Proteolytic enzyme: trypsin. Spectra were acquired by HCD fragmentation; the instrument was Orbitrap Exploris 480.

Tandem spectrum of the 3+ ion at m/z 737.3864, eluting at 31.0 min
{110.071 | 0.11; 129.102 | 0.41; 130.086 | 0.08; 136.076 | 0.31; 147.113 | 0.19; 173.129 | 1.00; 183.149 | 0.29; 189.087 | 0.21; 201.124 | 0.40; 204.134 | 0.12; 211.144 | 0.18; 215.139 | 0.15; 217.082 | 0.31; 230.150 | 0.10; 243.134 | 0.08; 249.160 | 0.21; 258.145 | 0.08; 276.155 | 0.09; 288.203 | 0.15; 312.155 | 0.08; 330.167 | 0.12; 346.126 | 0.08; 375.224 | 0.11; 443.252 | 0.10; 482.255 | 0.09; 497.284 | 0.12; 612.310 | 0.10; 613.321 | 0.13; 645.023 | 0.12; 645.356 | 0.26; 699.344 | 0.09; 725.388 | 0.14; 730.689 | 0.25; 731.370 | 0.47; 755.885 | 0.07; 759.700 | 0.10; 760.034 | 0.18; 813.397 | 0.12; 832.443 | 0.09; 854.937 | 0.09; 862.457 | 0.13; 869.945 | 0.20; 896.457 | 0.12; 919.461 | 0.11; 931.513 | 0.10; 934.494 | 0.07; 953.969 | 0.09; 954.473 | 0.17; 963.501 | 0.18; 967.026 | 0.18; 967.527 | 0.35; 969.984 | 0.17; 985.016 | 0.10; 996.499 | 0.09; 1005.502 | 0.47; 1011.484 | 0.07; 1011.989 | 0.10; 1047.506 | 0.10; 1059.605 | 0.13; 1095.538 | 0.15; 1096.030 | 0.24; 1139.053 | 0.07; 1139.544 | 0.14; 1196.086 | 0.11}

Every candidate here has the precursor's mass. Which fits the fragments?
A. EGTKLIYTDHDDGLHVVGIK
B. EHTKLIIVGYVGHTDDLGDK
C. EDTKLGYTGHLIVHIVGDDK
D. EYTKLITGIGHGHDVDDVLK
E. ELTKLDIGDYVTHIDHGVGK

E
Matched ions (b and y): 1 for A, 2 for B, 3 for C, 1 for D and 15 for E.

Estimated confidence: very strong, 99%
What each peak is: 129.102 (y1-H2O); 136.076 (immonium Y); 869.945 (y16++); 147.113 (y1); 963.501 (y9); 954.473 (b17++); 215.139 (a2); 725.388 (y7); 613.321 (y11++); 862.457 (y8); 813.397 (y15++); 497.284 (y5); 204.134 (y2); 110.071 (immonium H); 612.310 (y6); 482.255 (y9++); 699.344 (y13++); 243.134 (b2); 130.086 (y1-NH3); 755.885 (y14++)